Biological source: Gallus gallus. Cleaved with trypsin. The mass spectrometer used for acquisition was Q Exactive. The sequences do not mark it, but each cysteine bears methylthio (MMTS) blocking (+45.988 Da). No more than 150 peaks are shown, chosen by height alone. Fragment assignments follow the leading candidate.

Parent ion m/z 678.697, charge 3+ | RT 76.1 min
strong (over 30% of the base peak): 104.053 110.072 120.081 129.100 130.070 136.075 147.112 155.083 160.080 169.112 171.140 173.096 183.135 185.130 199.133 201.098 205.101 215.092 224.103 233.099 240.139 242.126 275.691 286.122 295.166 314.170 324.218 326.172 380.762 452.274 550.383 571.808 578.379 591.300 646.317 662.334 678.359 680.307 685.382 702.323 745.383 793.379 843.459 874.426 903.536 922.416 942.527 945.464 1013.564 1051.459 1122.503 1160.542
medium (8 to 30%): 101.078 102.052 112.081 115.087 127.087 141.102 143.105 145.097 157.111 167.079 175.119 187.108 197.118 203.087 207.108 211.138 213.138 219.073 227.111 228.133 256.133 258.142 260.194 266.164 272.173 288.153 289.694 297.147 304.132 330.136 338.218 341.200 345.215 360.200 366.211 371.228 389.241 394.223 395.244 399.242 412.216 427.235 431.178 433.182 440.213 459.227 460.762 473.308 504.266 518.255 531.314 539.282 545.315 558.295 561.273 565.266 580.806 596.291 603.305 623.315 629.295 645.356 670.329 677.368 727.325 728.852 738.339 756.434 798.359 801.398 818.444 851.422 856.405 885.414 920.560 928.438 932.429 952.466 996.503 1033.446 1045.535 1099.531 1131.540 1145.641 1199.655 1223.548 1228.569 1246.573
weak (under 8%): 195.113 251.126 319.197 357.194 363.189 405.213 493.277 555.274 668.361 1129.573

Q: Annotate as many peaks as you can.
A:
147.112 y1 +K
518.255 y4 +NQE
646.317 y5 +Q
745.383 y6 +V
874.426 y7 +E
945.464 y8 +A
1131.540 y9 +W
1246.573 y10 +D
728.852 y12++ +PL
143.105 b2++ +RK
578.379 b5 +PPV
289.694 b5++
338.218 b6++ +P
903.536 b8 +LD
452.274 b8++
545.315 b9++ +W
645.356 b11++ +AE
258.142 y2-H2O
130.070 y2-NH3++
629.295 y5-NH3
856.405 y7-H2O
928.438 y8-NH3
1228.569 y10-H2O
550.383 a5

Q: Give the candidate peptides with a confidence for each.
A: RKPPVPLDWAEVQNQEK 99%
Looks chimeric with: MTAEEMASDELK (2+), giving b3 304.132, y3 389.241, y4 504.266, y5 591.300, y6 662.334, y7 793.379, y8 922.416, y9 1051.459, y10 1122.503, y11 1223.548